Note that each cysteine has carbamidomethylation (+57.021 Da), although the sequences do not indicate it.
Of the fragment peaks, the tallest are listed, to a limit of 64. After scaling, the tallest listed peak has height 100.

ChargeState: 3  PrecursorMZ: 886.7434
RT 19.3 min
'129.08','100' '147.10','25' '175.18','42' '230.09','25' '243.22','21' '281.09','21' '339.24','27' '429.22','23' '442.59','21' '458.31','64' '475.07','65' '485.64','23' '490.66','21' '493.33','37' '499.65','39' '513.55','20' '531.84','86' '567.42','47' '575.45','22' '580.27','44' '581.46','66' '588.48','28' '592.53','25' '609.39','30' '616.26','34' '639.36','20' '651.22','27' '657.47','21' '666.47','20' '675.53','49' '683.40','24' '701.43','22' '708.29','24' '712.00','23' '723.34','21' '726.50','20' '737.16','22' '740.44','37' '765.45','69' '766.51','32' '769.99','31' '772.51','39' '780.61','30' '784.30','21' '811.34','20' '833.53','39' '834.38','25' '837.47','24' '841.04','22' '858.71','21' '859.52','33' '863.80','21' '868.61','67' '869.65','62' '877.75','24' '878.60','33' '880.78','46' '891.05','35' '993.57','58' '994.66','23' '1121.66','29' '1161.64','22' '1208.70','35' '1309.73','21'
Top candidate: KTFATM[Oxidation]DHNVSTTSQDINASGSMAK
Confidence: firm
Also possible: none
Elemental formula: C108H176N32O42S2
Calculated monoisotopic mass: 2657.2061 Da
Mass error: +0.8 ppm
Bonds covered: 15 of 24
Order not fixed by the main ion series: K1-T2, F3-D7, S11-T12, N18-A19, G21-S22, M23-A24
Interpreted peaks: 147.10: y1; 175.18: y3^2+; 230.09: b2; 475.07: b8^2+; 493.33: y5; 513.55: b14^3+; 531.84: b9^2+; 580.27: y6; 581.46: b10^2+; 666.47: b12-H2O^2+; 675.53: b12^2+; 765.45: y8; 766.51: y8 iso1; 811.34: b7; 833.53: b15^2+; 878.60: y9; 880.78: prec-H2O^3+; 891.05: b16^2+; 993.57: y10; 994.66: y10 iso1; 1121.66: y11; 1161.64: b10; 1208.70: y12; 1309.73: y13

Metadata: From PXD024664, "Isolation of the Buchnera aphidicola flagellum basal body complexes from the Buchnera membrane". The biological material was derived from Buchnera aphidicola str. APS (Acyrthosiphon pisum). Experimental condition: strain: APS (symbiont of Acyrthosiphon pisum); material: Buchnera cells isolated from pea aphids; host: Acyrthosiphon pisum line LSR1, 4th instar. The digestion used trypsin. Mass spectrometer used: Orbitrap Fusion. Fragment tolerance: 0.5 m/z.